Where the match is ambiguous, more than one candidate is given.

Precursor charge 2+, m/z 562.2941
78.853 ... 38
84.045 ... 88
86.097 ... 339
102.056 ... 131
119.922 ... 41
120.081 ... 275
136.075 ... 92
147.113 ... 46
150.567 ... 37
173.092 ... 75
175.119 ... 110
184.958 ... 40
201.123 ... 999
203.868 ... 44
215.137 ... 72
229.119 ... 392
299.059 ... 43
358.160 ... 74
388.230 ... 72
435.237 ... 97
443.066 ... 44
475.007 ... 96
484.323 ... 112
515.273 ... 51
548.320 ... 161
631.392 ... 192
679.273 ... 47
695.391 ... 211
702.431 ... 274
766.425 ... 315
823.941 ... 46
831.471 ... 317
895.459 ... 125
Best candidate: DLEAFLIM[Oxidation]R
Match confidence: 99%
Modifications: oxidation on M8
Theoretical neutral mass: 1122.5743 Da
Precursor error: -0.6 ppm
Explained intensity: 83%
Organism: Flavobacterium johnsoniae
Peak assignments:
78.853 ... 38 [unassigned]
84.045 ... 88 [immonium E-H2O]
86.097 ... 339 [immonium L/I]
102.056 ... 131 [immonium E]
119.922 ... 41 [unassigned]
120.081 ... 275 [immonium F]
136.075 ... 92 [unassigned]
147.113 ... 46 [unassigned]
150.567 ... 37 [unassigned]
173.092 ... 75 [unassigned]
175.119 ... 110 [y1]
184.958 ... 40 [unassigned]
201.123 ... 999 [a2]
203.868 ... 44 [unassigned]
215.137 ... 72 [unassigned]
229.119 ... 392 [b2]
299.059 ... 43 [unassigned]
358.160 ... 74 [b3]
388.230 ... 72 [unassigned]
435.237 ... 97 [y3]
443.066 ... 44 [unassigned]
475.007 ... 96 [unassigned]
484.323 ... 112 [y4-CH4SO]
515.273 ... 51 [unassigned]
548.320 ... 161 [y4]
631.392 ... 192 [y5-CH4SO]
679.273 ... 47 [unassigned]
695.391 ... 211 [y5]
702.431 ... 274 [y6-CH4SO]
766.425 ... 315 [y6]
823.941 ... 46 [unassigned]
831.471 ... 317 [y7-CH4SO]
895.459 ... 125 [y7]

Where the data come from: The biological source of the sample is Flavobacterium johnsoniae. Sample details: strain: CJ1827 (streptomycin-resistant derivative of ATCC 17061); material: cell lysate; medium: Casitone Yeast Extract (CYE); extract: anti-GFP co-immunoprecipitation after DSSO cross-linking. Cleavage enzyme: trypsin. The data come from Q Exactive Plus. Fragments with a clear isotope pattern were recalculated as singly charged ions.